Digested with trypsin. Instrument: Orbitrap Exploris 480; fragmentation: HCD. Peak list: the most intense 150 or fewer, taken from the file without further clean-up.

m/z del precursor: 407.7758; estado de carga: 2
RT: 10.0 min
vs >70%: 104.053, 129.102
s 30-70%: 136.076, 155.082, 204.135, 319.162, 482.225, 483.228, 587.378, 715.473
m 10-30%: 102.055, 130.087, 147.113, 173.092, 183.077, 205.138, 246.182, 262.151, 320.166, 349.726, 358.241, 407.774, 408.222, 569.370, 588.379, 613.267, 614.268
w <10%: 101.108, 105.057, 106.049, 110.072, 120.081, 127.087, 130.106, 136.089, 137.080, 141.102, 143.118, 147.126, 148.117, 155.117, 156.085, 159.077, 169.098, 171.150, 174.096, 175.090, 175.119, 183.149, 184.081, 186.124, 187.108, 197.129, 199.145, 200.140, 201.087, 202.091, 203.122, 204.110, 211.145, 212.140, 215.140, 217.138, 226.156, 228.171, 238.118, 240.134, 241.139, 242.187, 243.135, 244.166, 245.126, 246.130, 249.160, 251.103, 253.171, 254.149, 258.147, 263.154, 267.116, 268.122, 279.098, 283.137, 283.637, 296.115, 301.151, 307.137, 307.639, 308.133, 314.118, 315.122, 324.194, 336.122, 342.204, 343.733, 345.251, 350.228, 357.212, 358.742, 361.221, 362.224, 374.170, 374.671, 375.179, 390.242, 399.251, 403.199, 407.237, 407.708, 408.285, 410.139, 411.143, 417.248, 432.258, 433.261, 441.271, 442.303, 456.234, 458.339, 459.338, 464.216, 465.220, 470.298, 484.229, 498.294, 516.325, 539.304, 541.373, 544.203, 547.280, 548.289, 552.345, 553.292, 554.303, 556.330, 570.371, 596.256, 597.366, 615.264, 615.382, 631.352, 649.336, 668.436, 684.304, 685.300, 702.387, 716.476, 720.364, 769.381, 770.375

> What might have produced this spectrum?
1) VKELVVK - 0.99

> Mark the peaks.
147.113 → y1
246.182 → y2
345.251 → y3
458.339 → y4
587.378 → y5
715.473 → y6
358.241 → y6++
228.171 → b2
357.212 → b3
470.298 → b4
569.370 → b5
668.436 → b6
129.102 → y1-H2O
130.087 → y1-NH3
349.726 → y6-NH3++
211.145 → b2-NH3
552.345 → b5-NH3
442.303 → a4
541.373 → a5
407.774 → precursor++
324.194 → int. ELV-H2O
342.204 → int. ELV
441.271 → int. ELVV
101.108 → immonium K
102.055 → immonium E
130.106 → y1-H2O isotope
148.117 → y1 isotope
350.228 → y6-NH3++ isotope
358.742 → y6++ isotope
459.338 → y4 isotope
570.371 → b5 isotope
588.379 → y5 isotope
716.476 → y6 isotope
Looks chimeric with: EAMYDGK, 2+, precursor 407.18. Ions: b2 201.087, y2 204.135, y3 319.162, y4 482.225, y5 613.267, y6 684.304